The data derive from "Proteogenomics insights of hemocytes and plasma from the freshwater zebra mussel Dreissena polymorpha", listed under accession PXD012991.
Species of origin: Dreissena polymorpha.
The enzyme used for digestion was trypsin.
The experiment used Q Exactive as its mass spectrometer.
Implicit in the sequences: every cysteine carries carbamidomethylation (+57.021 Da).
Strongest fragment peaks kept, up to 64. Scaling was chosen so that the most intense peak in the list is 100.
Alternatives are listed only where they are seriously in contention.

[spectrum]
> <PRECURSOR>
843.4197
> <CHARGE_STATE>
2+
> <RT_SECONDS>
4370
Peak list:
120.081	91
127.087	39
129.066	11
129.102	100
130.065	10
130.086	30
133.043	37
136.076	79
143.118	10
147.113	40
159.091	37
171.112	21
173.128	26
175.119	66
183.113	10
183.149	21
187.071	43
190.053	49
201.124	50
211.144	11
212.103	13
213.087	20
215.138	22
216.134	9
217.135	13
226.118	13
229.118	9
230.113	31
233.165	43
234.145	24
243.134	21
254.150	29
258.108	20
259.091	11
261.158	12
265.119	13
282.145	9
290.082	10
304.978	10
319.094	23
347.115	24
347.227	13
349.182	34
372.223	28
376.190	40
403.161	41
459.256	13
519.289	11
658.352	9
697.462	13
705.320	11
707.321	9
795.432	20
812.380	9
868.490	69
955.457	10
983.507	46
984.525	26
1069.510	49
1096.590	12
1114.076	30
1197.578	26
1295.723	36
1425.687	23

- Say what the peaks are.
  y1 (175.119) | y3 (349.182) | y5 (519.289) | y7 (795.432) | y8 (955.457) | y9 (1069.510) | y10 (1197.578) | y12 (1425.687) | b2 (261.158) | b3 (376.190) | a2 (233.165) | imm(F) (120.081) | imm(C(cam)) (133.043) | imm(Y) (136.076)

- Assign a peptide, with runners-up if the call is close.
  FIDLQNCYLAVSSR (0.99)

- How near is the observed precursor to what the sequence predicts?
  Theory gives m/z 843.4194; the error is then +0.3 ppm.

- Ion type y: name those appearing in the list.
  y1, y3, y5, y7, y8, y9, y10 and y12.

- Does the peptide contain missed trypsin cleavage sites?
  None.

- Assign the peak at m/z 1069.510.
  The ion observed at m/z 1069.510 is y9. It represents the last 9 residues (NCYLAVSSR), charge 1+.